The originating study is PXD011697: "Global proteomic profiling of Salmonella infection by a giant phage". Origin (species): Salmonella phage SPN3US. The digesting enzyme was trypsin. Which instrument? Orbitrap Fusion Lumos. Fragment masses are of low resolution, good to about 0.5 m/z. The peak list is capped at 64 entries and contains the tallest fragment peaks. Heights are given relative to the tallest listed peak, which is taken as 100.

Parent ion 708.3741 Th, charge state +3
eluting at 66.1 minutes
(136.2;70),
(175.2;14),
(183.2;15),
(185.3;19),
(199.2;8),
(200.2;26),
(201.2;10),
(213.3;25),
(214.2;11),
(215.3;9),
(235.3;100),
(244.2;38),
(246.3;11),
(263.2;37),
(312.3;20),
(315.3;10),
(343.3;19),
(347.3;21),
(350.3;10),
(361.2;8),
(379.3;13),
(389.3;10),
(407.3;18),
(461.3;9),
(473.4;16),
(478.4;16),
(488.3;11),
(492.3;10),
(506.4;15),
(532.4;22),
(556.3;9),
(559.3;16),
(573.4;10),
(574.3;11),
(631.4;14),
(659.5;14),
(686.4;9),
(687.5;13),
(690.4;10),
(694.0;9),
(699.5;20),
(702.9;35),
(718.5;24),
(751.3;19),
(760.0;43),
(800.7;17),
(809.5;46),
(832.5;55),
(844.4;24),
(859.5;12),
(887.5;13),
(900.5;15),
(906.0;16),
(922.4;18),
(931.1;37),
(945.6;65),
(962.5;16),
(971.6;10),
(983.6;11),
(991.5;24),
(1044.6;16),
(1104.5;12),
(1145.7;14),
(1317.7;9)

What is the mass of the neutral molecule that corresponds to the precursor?
2122.100 Da = 3 × (m/z − 1.00728).

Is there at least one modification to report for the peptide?
Yes. Modification(s): carbamidomethylation on K17.

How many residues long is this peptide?
The peptide has 20 residues.

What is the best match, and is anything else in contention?
VYSGVVNSGDTVLNSVK(cam)TAR (90%)

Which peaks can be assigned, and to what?
imm Y (136.2), y1 (175.2), a2 (235.3), y2 (246.3), b2 (263.2), y3 (347.3), b3 (350.3), b4-H2O (389.3), b4 (407.3), y8 2+ (473.4), b5-H2O (488.3), b5 (506.4), y4 (532.4), y10 2+ or y16 3+ (573.4), y5 (631.4), y12 2+ (659.5), y13 2+ (702.9), y6 (718.5), y14 2+ (760.0), y15 2+ (809.5), y7 (832.5), y17 2+ (887.5), y18 2+ (931.1), y8 (945.6), y9 (1044.6), y10 (1145.7), y12 (1317.7)